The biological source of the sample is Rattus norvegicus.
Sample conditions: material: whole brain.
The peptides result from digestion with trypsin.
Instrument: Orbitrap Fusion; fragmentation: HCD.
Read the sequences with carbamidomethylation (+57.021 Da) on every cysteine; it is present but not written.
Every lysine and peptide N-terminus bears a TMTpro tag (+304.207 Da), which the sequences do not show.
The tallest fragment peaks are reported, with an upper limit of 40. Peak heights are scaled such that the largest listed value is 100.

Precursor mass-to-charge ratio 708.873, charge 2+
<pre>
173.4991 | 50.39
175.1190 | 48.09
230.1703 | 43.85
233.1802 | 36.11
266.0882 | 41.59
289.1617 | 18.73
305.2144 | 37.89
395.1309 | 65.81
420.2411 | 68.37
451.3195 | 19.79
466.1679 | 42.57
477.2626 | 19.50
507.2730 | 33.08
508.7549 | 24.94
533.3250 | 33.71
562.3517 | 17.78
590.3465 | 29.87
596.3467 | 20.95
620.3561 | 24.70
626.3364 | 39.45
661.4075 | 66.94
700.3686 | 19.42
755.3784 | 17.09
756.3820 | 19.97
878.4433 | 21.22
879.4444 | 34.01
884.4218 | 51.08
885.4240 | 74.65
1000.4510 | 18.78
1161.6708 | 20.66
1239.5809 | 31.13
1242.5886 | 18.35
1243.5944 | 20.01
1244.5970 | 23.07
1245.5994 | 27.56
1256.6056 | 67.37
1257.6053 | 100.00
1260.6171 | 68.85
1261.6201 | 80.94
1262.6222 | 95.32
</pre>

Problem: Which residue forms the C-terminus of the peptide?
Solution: R = arginine.

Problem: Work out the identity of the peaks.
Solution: y1 +R = 175.1190, y2 +N = 289.1617, y5 +SHI = 626.3364, y6 +E = 755.3784, y7 +E = 884.4218, b2 +LD = 533.3250, b5 +EES = 878.4433, whole tag = 305.2144

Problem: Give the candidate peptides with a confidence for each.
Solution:
  LDEESHINR	almost certain

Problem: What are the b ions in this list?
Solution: b2 and b5.